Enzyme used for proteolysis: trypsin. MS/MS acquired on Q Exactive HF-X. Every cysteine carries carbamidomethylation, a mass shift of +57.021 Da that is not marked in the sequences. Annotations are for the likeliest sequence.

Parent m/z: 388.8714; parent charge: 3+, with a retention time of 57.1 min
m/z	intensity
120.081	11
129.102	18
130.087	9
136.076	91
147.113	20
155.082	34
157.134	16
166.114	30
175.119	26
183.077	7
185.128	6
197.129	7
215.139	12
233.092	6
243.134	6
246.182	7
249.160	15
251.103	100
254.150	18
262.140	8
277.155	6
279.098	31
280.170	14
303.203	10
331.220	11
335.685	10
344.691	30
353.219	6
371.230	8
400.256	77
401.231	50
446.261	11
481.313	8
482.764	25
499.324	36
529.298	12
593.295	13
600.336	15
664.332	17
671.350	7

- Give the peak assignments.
  175.119 (y1+ +R), 331.220 (y2+ +R), 166.114 (y2++), 280.170 (y4++ +ID), 344.691 (y5++ +E), 401.231 (y6++ +L), 482.764 (y7++ +Y), 671.350 (y5-NH3+), 335.685 (y5-H2O++), 183.077 (b2-H2O+), 136.076 (imm(Y))

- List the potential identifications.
  EAYLEIDRR (prob. 99%)

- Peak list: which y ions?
  y1, y2, y4, y5, y6 and y7.

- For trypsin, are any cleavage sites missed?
  1 found, after R8.

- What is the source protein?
  NADH dehydrogenase [ubiquinone] 1 beta subcomplex subunit 11, mitochondrial (DPMN_017305, A0A9D4S814, Dreissena polymorpha), residues 125 to 133 (other genes whose proteins hold it: 1).